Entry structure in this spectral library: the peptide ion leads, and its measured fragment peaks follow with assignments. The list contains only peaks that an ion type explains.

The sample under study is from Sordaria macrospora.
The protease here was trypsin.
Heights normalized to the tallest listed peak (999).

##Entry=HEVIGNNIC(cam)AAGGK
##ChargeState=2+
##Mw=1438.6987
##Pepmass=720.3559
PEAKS
mz=129.102 int=159 <y(1)-H2O>
mz=130.087 int=41 <y(1)-NH3>
mz=133.043 int=21 <immonium C(cam)>
mz=147.113 int=83 <y(1)>
mz=186.123 int=27 <y(2)-H2O>
mz=201.123 int=21 <internal-EV-CO>
mz=204.134 int=96 <y(2)>
mz=229.119 int=22 <internal-EV>
mz=239.114 int=324 <a(2)>
mz=249.098 int=265 <b(2)-H2O>
mz=261.156 int=254 <y(3)>
mz=267.108 int=999 <b(2)>
mz=332.193 int=180 <y(4)>
mz=338.184 int=19 <a(3)>
mz=348.166 int=490 <b(3)-H2O>
mz=366.177 int=459 <b(3)>
mz=403.230 int=180 <y(5)>
mz=451.267 int=64 <a(4)>
mz=479.260 int=219 <b(4)>
mz=536.286 int=38 <b(5)>
mz=546.238 int=21 <y(6)-NH3>
mz=563.260 int=310 <y(6)>
mz=650.331 int=23 <b(6)>
mz=676.341 int=80 <y(7)>
mz=711.348 int=33 <precursor-H2O++>
mz=764.366 int=197 <b(7)>
mz=790.385 int=85 <y(8)>
mz=877.450 int=126 <b(8)>
mz=904.426 int=77 <y(9)>
mz=961.454 int=588 <y(10)>
mz=1037.482 int=38 <b(9)>
mz=1074.531 int=490 <y(11)>
mz=1108.502 int=95 <b(10)>
mz=1156.560 int=50 <y(12)-NH3>
mz=1173.606 int=820 <y(12)>
mz=1179.539 int=49 <b(11)>
mz=1302.632 int=320 <y(13)>
Match probability: 0.99

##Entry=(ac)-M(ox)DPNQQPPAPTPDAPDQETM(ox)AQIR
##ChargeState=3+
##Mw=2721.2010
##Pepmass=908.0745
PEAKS
mz=190.050 int=102 <b(1)>
mz=199.108 int=41 <internal-PT>
mz=212.102 int=67 <internal-PN>
mz=213.086 int=145 <internal-DP>
mz=266.150 int=86 <internal-PPA>
mz=284.124 int=125 <internal-PDA>
mz=288.202 int=36 <y(2)>
mz=305.081 int=55 <b(2)>
mz=327.128 int=38 <internal-DPN>
mz=340.161 int=124 <internal-PNQ>
mz=341.147 int=29 <internal-PDQ>
mz=411.184 int=30 <internal-PTPD>
mz=416.259 int=28 <y(3)>
mz=455.187 int=92 <internal-DPNQ>
mz=464.251 int=267 <internal-PPAPT>
mz=468.220 int=195 <internal-PNQQ>
mz=482.223 int=34 <internal-PTPDA>
mz=487.296 int=62 <y(4)>
mz=634.329 int=36 <y(5)>
mz=644.235 int=125 <b(5)>
mz=708.292 int=41 <b(6)-CH4SO>
mz=735.379 int=123 <y(6)>
mz=754.281 int=37 <b(6)-H2O>
mz=755.264 int=80 <b(6)-NH3>
mz=772.292 int=229 <b(6)>
mz=864.426 int=98 <y(7)>
mz=975.449 int=27 <y(8)-NH3>
mz=992.478 int=131 <y(8)>
mz=1107.499 int=52 <y(9)>
mz=1140.564 int=279 <y(10)-CH4SO>
mz=1204.565 int=725 <y(10)>
mz=1275.599 int=133 <y(11)>
mz=1390.613 int=27 <y(12)>
mz=1423.681 int=208 <y(13)-CH4SO>
mz=1487.684 int=503 <y(13)>
mz=1667.758 int=25 <y(15)-H2O>
mz=1685.771 int=33 <y(15)>
mz=1886.918 int=481 <y(18)-CH4SO>
mz=1932.903 int=192 <y(18)-H2O>
mz=1950.919 int=999 <y(18)>
Match probability: 0.99

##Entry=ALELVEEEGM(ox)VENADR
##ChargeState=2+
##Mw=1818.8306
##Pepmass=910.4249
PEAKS
mz=157.133 int=411 <a(2)>
mz=175.119 int=244 <y(1)>
mz=185.128 int=681 <b(2)>
mz=185.164 int=78 <internal-LV-CO>
mz=213.159 int=82 <internal-LV>
mz=215.138 int=93 <internal-LE-CO>
mz=229.118 int=65 <internal-VE>
mz=241.082 int=46 <internal-EE-H2O>
mz=243.134 int=235 <internal-LE>
mz=259.093 int=71 <internal-EE>
mz=290.146 int=64 <y(2)>
mz=314.171 int=999 <b(3)>
mz=324.192 int=74 <internal-ELV-H2O>
mz=342.203 int=142 <internal-ELV>
mz=356.218 int=74 <internal-LEL>
mz=361.183 int=123 <y(3)>
mz=399.258 int=93 <a(4)>
mz=427.255 int=570 <b(4)>
mz=475.225 int=287 <y(4)>
mz=498.327 int=93 <a(5)>
mz=526.324 int=136 <b(5)>
mz=604.268 int=312 <y(5)>
mz=655.362 int=85 <b(6)>
mz=703.335 int=223 <y(6)>
mz=784.410 int=61 <b(7)>
mz=843.392 int=409 <y(8)-CH4SO>
mz=907.395 int=469 <y(8)>
mz=972.438 int=241 <y(9)-CH4SO>
mz=1036.432 int=350 <y(9)>
mz=1101.478 int=259 <y(10)-CH4SO>
mz=1165.485 int=212 <y(10)>
mz=1230.524 int=599 <y(11)-CH4SO>
mz=1294.517 int=660 <y(11)>
mz=1393.599 int=130 <y(12)>
mz=1442.666 int=37 <y(13)-CH4SO>
Match probability: 0.99